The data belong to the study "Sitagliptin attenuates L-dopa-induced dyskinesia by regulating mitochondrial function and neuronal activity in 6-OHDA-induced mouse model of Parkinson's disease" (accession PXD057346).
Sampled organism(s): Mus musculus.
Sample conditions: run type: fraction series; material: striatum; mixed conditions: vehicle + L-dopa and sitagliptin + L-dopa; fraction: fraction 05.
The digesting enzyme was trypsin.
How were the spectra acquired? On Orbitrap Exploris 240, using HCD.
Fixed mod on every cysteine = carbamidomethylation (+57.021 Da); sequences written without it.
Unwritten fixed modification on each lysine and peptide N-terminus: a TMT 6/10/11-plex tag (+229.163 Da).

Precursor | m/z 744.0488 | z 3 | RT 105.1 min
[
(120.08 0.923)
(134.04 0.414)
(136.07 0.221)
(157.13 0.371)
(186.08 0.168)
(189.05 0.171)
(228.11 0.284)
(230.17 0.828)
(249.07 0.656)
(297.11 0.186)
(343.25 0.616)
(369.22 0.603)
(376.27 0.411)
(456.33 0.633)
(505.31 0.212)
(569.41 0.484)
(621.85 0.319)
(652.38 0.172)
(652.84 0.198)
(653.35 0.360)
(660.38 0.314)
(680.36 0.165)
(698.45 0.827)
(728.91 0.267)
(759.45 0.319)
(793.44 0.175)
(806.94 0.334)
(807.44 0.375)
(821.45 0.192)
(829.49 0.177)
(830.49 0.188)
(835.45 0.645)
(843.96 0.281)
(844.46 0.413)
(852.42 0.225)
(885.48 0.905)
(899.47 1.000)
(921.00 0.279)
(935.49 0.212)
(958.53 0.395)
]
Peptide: LLIEMEQRLEQGQAIDD
Conf.: secure, 99%
Modified residues: only the fixed ones; Formula: C92[13C]4H161N24[15N]O33S; Mass error: -12.0 ppm; Matched intensity: 51%; Bonds covered: 12 of 16; From protein: Creatine kinase B-type (Ckb, Q04447); Cleavage: one end was not made by the enzyme
Peak assignments:
[
(120.08 0.923) ?
(134.04 0.414) y1
(136.07 0.221) ?
(157.13 0.371) ?
(186.08 0.168) int. QG
(189.05 0.171) ?
(228.11 0.284) ?
(230.17 0.828) cleaved tag
(249.07 0.656) y2
(297.11 0.186) ?
(343.25 0.616) b1
(369.22 0.603) ?
(376.27 0.411) ?
(456.33 0.633) b2
(505.31 0.212) ?
(569.41 0.484) b3
(621.85 0.319) b8 2+
(652.38 0.172) ?
(652.84 0.198) ?
(653.35 0.360) ?
(660.38 0.314) ?
(680.36 0.165) ?
(698.45 0.827) b4
(728.91 0.267) ?
(759.45 0.319) ?
(793.44 0.175) ?
(806.94 0.334) b11 2+
(807.44 0.375) b11 2+ M+1
(821.45 0.192) ?
(829.49 0.177) b5
(830.49 0.188) b5 M+1
(835.45 0.645) b12 2+
(843.96 0.281) ?
(844.46 0.413) ?
(852.42 0.225) ?
(885.48 0.905) ?
(899.47 1.000) b13 2+
(921.00 0.279) ?
(935.49 0.212) ?
(958.53 0.395) b6
]